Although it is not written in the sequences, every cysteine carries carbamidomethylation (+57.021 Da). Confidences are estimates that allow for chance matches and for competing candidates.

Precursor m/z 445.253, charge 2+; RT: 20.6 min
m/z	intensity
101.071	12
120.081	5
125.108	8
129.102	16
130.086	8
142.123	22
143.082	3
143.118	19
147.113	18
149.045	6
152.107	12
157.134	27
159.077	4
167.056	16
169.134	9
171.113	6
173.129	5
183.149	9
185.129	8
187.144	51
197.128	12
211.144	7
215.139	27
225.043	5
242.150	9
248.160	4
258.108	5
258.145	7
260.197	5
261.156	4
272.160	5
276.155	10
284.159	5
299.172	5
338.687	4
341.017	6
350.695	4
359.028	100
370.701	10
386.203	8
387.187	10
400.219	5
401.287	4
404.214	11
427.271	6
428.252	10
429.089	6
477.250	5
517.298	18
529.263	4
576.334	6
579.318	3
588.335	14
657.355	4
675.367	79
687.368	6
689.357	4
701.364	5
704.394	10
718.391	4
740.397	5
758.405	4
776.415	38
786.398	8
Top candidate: LTSALQEK
P(correct): 99%
Calculated mass: 888.4916 Da | Share of listed intensity explained: 53% | Bonds covered: 7 of 7
Assignments: y1 +K at 147.113 | y2 +E at 276.155 | y3 +Q at 404.214 | y4 +L at 517.298 | y5 +A at 588.335 | y6 +S at 675.367 | y7 +T at 776.415 | b2 +LT at 215.139 | y1-H2O at 129.102 | y1-NH3 at 130.086 | y2-H2O at 258.145 | y3-H2O at 386.203 | y3-NH3 at 387.187 | y6-H2O at 657.355 | y7-H2O at 758.405 | b2-H2O at 197.128 | b3-H2O at 284.159 | a2 at 187.144 | AL-CO internal at 157.134 | SA internal at 159.077 | AL internal at 185.129 | LQ internal at 242.150 | QE internal at 258.108 | SAL internal at 272.160 | SALQ internal at 400.219 | immonium Q at 101.071

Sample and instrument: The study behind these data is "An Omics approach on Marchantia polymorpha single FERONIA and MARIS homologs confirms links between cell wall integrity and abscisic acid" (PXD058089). Species: Marchantia polymorpha. Conditions of this sample: run type: fraction series; material: thallus with rhizoids; pooled conditions: Tak-1, Tak-2, Mpfer-1, Mpmri-1; extract: strong cation exchange fractionation; fraction: SCX fraction 5. Enzyme: trypsin. Spectra from Q Exactive Plus, fragmentation method HCD.